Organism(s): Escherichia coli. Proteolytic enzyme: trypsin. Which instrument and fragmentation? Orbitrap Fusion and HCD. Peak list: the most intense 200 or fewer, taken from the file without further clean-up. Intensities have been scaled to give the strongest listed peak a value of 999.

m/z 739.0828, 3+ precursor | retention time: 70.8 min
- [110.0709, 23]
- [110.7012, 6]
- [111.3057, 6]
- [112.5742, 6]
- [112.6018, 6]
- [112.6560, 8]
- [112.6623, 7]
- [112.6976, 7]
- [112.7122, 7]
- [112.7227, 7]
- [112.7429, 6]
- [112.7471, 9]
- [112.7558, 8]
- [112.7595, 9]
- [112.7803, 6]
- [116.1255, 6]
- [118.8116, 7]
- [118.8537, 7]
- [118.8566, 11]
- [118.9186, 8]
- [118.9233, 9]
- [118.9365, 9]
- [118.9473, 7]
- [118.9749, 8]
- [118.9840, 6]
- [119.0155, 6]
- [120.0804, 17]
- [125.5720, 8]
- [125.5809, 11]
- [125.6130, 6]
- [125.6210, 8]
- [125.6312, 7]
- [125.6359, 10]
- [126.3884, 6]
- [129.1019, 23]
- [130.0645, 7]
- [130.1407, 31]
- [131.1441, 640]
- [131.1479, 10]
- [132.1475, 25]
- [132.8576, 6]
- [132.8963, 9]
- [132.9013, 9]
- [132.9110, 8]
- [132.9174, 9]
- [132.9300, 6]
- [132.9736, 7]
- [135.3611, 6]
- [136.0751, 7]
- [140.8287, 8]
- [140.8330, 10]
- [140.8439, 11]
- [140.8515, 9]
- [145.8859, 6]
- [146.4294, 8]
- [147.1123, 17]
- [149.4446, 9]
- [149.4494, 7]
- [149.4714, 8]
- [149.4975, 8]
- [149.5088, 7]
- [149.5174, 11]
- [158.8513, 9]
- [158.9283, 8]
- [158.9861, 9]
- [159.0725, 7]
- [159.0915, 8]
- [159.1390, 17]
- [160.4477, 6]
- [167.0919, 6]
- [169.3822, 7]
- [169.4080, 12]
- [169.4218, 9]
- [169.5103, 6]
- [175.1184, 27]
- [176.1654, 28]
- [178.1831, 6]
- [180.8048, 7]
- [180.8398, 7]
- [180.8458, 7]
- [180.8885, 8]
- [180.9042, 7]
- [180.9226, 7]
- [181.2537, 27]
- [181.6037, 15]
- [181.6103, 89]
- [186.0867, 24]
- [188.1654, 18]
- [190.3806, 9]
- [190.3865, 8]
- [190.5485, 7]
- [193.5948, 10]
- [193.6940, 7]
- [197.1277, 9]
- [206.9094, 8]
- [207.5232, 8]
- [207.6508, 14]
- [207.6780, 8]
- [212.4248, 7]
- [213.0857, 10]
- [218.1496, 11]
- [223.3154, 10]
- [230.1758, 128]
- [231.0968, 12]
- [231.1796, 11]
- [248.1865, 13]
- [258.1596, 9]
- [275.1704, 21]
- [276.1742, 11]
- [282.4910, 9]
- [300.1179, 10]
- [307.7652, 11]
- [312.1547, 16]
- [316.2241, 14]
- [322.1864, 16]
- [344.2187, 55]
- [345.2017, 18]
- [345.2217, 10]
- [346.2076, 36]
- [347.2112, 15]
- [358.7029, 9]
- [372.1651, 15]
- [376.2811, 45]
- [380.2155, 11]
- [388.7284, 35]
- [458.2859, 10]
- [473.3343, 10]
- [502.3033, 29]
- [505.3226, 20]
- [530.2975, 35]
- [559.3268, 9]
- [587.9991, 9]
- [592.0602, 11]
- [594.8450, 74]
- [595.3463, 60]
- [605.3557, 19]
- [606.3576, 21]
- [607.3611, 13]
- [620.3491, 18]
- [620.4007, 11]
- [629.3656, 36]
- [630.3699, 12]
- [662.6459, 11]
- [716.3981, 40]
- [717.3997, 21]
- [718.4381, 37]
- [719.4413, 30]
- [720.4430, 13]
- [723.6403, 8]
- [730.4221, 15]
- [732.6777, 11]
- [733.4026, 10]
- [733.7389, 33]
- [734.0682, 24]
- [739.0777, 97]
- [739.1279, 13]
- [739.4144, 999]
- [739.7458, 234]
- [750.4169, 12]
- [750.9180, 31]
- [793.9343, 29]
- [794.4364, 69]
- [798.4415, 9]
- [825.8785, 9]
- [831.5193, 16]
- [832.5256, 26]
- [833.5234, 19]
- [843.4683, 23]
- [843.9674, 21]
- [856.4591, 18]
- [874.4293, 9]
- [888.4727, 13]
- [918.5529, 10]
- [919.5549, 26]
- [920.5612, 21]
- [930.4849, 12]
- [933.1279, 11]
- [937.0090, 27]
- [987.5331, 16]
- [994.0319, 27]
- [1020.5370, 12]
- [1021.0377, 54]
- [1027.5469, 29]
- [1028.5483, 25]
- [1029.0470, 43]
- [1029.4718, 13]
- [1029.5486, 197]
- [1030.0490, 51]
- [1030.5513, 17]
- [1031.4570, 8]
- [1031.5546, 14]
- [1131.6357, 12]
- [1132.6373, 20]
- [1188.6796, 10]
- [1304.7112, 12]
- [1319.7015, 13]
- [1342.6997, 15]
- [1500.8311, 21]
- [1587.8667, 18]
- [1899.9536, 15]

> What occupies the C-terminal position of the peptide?
Lysine (K)

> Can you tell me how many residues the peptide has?
Peptide length = 15 residues.

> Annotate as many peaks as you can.
376.2811: y1; 505.3226: y2; 620.3491: y3; 388.7284: y4^2; 559.3268: y7^2; 1188.6796: y8; 594.8450: y8^2; 750.4169: y11^2; 793.9343: y12^2; 843.4683: y13^2; 344.2187: b1; 530.2975: b2; 629.3656: b3; 716.3981: b4; 1027.5469: b7; 798.4415: b12^2; 380.2155: y4-NH3^2; 888.4727: y5-NH3; 987.5331: y6-NH3; 316.2241: a1; 502.3033: a2; 733.4026: p-NH3^3; 739.0777: p^3; 312.1547: internal PVD; 595.3463: internal PVDAIV; 159.0915: immonium W; 130.1407: reporter; 131.1441: reporter; 131.1479: reporter; 132.1475: reporter+i; 345.2217: b1+i; 630.3699: b3+i; 717.3997: b4+i; 843.9674: y13^2+i; 1028.5483: b7+i

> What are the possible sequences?
[TMT6plex]-NWVSPVDAIVERDEK[TMT6plex] (prob. 0.99)

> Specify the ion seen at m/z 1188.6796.
Ion: y8. m/z: 1188.6796. Corresponds to the last 8 residues (AIVERDEK), charge 1+.